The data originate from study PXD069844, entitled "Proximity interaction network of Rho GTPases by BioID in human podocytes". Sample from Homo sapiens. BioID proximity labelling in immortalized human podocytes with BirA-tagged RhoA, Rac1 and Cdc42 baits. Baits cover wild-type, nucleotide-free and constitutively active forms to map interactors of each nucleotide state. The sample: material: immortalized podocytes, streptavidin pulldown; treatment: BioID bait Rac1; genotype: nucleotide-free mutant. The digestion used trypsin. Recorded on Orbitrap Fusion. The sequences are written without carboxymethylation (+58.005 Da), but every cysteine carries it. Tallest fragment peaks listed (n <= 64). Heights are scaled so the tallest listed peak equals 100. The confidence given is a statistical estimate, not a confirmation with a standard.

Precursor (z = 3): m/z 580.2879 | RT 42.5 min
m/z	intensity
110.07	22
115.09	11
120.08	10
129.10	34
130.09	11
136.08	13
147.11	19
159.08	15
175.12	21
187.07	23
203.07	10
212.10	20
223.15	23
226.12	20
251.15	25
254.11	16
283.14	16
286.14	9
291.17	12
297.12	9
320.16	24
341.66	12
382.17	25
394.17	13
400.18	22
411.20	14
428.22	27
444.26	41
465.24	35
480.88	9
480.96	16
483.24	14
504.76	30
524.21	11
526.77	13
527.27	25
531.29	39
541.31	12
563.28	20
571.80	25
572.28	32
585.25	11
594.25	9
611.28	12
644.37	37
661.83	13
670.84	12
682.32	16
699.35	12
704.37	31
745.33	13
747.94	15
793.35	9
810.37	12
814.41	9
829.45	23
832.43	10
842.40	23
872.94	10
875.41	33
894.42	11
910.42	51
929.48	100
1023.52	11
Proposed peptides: {"[+27.9949]-DKQPNAQPQYLHGSK": "medium"}
Observed mass: 1737.842 Da
Marked peaks:
| m/z | ion |
|---|---|
| 147.11 | y1 |
| 291.17 | y3 |
| 428.22 | y4 |
| 541.31 | y5 |
| 704.37 | y6 |
| 832.43 | y7 |
| 929.48 | y8 |
| 465.24 | y8 2+ |
| 400.18 | b3 |
| 611.28 | b5 |
| 682.32 | b6 |
| 341.66 | b6 2+ |
| 810.37 | b7 |
| 129.10 | y1-H2O |
| 130.09 | y1-NH3 |
| 411.20 | y4-NH3 |
| 661.83 | y12-NH3 2+ |
| 254.11 | b2-H2O |
| 382.17 | b3-H2O |
| 594.25 | b5-NH3 |
| 793.35 | b7-NH3 |
| 283.14 | internal PNA |
| 110.07 | imm(H) |
| 136.08 | imm(Y) |